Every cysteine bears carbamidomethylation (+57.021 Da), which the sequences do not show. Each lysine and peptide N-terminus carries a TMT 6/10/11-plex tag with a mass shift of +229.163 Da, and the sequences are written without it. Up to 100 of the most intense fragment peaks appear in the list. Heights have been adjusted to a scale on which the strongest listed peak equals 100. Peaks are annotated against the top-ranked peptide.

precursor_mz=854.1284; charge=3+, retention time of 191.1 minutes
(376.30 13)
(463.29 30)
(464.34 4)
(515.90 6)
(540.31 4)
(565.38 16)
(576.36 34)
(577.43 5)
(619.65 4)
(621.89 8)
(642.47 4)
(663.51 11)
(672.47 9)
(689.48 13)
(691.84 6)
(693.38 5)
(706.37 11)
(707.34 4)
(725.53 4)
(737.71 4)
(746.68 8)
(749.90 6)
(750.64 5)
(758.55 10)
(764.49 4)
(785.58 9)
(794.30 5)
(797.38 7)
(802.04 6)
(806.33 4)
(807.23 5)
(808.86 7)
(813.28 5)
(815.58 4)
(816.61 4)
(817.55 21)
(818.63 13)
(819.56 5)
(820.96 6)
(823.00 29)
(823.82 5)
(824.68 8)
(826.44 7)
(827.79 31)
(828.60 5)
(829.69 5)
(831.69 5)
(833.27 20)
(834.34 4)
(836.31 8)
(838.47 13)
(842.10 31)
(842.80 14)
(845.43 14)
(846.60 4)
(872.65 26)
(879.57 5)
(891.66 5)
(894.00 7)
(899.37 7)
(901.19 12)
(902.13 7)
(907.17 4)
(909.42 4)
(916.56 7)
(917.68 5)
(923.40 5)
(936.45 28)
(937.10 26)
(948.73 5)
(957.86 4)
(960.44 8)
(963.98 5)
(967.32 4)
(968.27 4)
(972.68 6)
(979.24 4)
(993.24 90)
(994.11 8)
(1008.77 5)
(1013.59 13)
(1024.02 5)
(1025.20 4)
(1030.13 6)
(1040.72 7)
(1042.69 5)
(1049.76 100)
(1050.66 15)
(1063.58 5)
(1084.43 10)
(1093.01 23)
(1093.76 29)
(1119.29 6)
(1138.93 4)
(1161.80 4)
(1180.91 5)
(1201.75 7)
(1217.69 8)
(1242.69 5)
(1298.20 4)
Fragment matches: y1 at 376.30, y2 at 463.29, y2 isotope at 464.34, b8 2+ at 565.38, y3 at 576.36, y3 isotope at 577.43, b9 2+ at 621.89, b10-H2O 2+ at 663.51, b10 2+ or y4-NH3 at 672.47, y4 at 689.48, b12 2+ at 758.55, y5 at 817.55, y5 isotope at 818.63, b13 2+ at 823.00, b14 2+ at 872.65, y6 at 916.56, y6 isotope at 917.68, b15 2+ at 936.45, b16 2+ at 993.24, b17 2+ at 1049.76, b18 2+ at 1093.01, y9 at 1217.69, b9 at 1242.69
Top hit: GHYGAWEVITGDEVQILSK, firm, 99%
Modified residues: only the fixed ones | Chemical formula: C111[13C]8H184N26[15N]2O34 | Precursor error: -4.1 ppm | Explained intensity: 47% | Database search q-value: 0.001 | Protein: Protein Niban 1 (Niban1, Q9ESN0) | Species: Rattus norvegicus

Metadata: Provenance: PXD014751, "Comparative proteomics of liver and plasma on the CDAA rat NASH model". The sample was prepared from Rattus norvegicus. The sample: strain: Han Wistar (RjHan:WI); time: 12 weeks on diet; diet: CDAA and CSAA animals mixed in one TMT plex. Protease used: trypsin. The mass spectrometer used was Orbitrap Fusion Lumos, with CID as the fragmentation method. Fragment m/z values are accurate only to about 0.5.